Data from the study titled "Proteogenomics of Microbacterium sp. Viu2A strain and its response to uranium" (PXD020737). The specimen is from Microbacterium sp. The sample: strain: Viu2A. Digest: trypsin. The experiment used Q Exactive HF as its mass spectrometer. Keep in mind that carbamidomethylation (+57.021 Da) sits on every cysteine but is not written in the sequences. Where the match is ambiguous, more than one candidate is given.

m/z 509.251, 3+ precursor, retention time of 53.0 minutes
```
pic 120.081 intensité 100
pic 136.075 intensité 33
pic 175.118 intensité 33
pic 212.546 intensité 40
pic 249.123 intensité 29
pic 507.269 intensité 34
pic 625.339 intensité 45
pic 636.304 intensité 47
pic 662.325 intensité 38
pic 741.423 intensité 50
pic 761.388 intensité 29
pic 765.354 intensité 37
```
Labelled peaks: 175.118 = y(1), 507.269 = y(4), 636.304 = y(5), 765.354 = y(6), 662.325 = b(6), 761.388 = b(7), 120.081 = immonium F, 136.075 = immonium Y
Rank 1: LGGRYDVEENFAR
Confidence: 90%
Alternative assignments: -
Modified residues: none; Chemical formula: C66H100N20O22; Theoretical neutral mass: 1524.7321 Da; Share of listed intensity explained: 68%; Precursor neutral mass: 1524.731 Da; Residues the ladder does not order: L1-D6, N10-A12